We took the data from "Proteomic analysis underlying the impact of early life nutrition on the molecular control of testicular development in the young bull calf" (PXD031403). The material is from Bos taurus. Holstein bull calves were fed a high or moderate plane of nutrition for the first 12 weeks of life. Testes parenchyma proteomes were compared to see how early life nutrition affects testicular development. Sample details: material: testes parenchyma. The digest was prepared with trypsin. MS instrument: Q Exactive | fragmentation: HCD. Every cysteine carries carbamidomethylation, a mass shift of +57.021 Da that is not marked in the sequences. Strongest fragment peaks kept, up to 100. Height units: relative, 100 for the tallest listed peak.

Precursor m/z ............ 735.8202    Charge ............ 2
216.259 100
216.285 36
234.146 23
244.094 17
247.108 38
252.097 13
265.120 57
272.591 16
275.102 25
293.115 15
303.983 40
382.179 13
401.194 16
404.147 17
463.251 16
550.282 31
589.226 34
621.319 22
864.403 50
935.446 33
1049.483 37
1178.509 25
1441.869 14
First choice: EYENAENASTQSK
How sure: 99%
Other possibilities: none
Molecular formula: C59H91N17O27 | Explained intensity: 55% | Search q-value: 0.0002 | Protein: G kinase-anchoring protein 1 (GKAP1, Q32LE2) | Protein's organism: Bos taurus | Measured neutral mass: 1469.626 Da
Peak identities:
  234.15 y2+
  244.09 internal EN
  265.12 a2+
  275.10 b2-H2O+
  293.12 b2+
  404.15 b3-H2O+
  463.25 y4+
  550.28 y5+
  589.23 b5-H2O+
  621.32 y6+
  864.40 y8+
  935.45 y9+
  1049.48 y10+